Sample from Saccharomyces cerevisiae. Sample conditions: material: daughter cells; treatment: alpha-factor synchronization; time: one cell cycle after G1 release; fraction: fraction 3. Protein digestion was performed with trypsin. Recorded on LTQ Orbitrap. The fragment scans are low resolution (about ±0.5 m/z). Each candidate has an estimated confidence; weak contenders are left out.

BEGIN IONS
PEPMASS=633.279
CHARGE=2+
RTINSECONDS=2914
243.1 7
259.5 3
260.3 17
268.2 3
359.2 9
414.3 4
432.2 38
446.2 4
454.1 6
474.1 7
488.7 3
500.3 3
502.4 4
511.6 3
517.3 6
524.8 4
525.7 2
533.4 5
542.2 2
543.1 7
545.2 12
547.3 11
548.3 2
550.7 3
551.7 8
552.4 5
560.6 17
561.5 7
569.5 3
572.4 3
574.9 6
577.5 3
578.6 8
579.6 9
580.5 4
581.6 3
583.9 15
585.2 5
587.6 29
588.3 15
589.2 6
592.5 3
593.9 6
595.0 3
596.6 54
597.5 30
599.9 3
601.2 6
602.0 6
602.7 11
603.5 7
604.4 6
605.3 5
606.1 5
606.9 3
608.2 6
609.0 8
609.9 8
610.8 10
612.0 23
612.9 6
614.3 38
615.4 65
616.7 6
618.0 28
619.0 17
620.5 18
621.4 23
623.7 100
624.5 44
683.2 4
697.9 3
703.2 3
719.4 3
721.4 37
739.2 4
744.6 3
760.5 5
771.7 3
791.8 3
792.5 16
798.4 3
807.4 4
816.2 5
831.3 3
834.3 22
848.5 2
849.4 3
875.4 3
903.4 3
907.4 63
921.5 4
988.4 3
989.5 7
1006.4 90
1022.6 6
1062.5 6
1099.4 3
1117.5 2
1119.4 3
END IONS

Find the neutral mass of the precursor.
It comes to 1264.543 Da, via (m/z − 1.00728) × 2.

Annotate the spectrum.
432.2: y4, 547.3: y5, 721.4: y7, 792.5: y8, 907.4: y9, 1006.4: y10, 583.9: y11 2+, 260.3: b2, 359.2: b3, 545.2: b5, 719.4: b7, 834.3: b8, 1062.5: b10, 1119.4: b11, 414.3: y4-H2O, 988.4: y10-H2O, 989.5: y10-NH3, 614.3: b6-H2O, 446.2: a4, 517.3: a5, 548.3: y5 M+1

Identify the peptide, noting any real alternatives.
* VC(+57.02)VDASSDPMGK, almost certain

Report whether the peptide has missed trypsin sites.
None present.

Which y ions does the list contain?
y4, y5, y7, y8, y9, y10 and y11.

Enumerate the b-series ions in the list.
b2, b3, b5, b7, b8, b10 and b11.

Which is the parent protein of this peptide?
Nucleolar pre-ribosomal-associated protein 1 (URB1, P34241), residues 995 to 1006.